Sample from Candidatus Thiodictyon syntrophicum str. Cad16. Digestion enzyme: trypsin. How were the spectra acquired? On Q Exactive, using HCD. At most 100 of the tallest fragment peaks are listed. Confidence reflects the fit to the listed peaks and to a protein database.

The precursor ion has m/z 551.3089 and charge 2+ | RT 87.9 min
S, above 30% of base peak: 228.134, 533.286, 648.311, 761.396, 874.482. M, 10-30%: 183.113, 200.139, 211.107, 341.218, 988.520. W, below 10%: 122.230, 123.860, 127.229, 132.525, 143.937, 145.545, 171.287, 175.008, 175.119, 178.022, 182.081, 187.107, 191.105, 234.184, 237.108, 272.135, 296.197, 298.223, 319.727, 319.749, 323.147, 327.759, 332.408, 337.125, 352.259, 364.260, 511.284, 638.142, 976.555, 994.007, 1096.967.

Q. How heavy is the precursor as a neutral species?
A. 1100.603 Da, obtained as 2 × (m/z − 1.00728).

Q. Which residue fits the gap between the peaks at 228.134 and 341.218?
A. The step is 113.084; leucine or isoleucine (L/I) has residue mass 113.084 and matches it.

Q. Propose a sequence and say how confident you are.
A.
* LNILDMLNR [99%]

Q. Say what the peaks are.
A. 228.134 is b2 | 761.396 is y6 | 648.311 is y5 | 874.482 is y7 | 533.286 is y4 | 211.107 is b2-NH3 | 988.520 is y8 | 341.218 is b3 | 200.139 is a2 | 175.119 is y1 | 272.135 is y2-NH3

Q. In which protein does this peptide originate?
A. 3-phosphoglycerate dehydrogenase (THSYN_20680, A0A2K8UC20), residues 343 to 351.